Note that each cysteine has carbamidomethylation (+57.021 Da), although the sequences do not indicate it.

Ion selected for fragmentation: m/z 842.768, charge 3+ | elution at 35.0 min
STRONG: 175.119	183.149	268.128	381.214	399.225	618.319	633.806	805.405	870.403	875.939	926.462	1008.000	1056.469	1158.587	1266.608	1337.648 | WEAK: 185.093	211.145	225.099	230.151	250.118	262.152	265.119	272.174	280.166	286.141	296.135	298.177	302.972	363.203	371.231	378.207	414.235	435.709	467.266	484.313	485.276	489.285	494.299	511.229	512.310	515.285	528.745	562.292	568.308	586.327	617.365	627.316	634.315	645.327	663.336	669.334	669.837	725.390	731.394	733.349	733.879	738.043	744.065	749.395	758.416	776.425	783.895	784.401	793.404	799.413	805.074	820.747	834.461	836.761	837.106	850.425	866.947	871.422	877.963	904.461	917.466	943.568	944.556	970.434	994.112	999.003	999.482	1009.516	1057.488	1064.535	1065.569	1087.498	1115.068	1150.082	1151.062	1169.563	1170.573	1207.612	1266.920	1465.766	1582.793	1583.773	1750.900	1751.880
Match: LPSTIYTPSTKAPIGEHDENISR
ID confidence: 99%
Modifications: none | Elemental formula: C110H176N30O38 | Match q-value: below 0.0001 | From protein: Phosphoribosylaminoimidazole-succinocarboxamide synthase (purC, Q0RB96) | Position in protein: 146-168 | Precursor neutral mass: 2525.282 Da | Order taken from the database: P8-S9, G15-E16, N20-I21
Ions assigned: 175.119 = y1; 262.152 = y2; 489.285 = y4; 618.319 = y5; 733.349 = y6; 870.403 = y7; 435.709 = y7++; 1056.469 = y9; 528.745 = y9++; 1169.563 = y10; 1266.608 = y11; 633.806 = y11++; 1337.648 = y12; 669.334 = y12++; 1465.766 = y13; 783.895 = y14++; 1750.900 = y16; 875.939 = y16++; 926.462 = y17++; 1008.000 = y18++; 1064.535 = y19++; 1115.068 = y20++; 1158.587 = y21++; 805.074 = y22+++; 211.145 = b2; 298.177 = b3; 399.225 = b4; 512.310 = b5; 776.425 = b7; 866.947 = y16-H2O++; 917.466 = y17-H2O++; 999.003 = y18-H2O++; 999.482 = y18-NH3++; 1150.082 = y21-NH3++; 280.166 = b3-H2O; 381.214 = b4-H2O; 494.299 = b5-H2O; 758.416 = b7-H2O; 586.327 = b11-H2O++; 183.149 = a2; 371.231 = a4; 484.313 = a5; 836.761 = prec-H2O+++; 837.106 = prec-NH3+++; 185.093 = internal-PS; 230.151 = internal-TK; 265.119 = internal-YT; 268.128 = internal-PST-H2O; 286.141 = internal-PST; 414.235 = internal-PSTK; 485.276 = internal-PSTKA; 562.292 = internal-PSTIY; 663.336 = internal-PSTIYT; 669.837 = y12++ iso1; 784.401 = y14++ iso1; 805.405 = y22+++ iso1; 1170.573 = y10 iso1

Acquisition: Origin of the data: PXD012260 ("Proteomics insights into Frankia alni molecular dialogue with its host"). The material is from Frankia alni ACN14a. The protein sample was treated with trypsin for digestion. The instrument in this experiment was Q Exactive.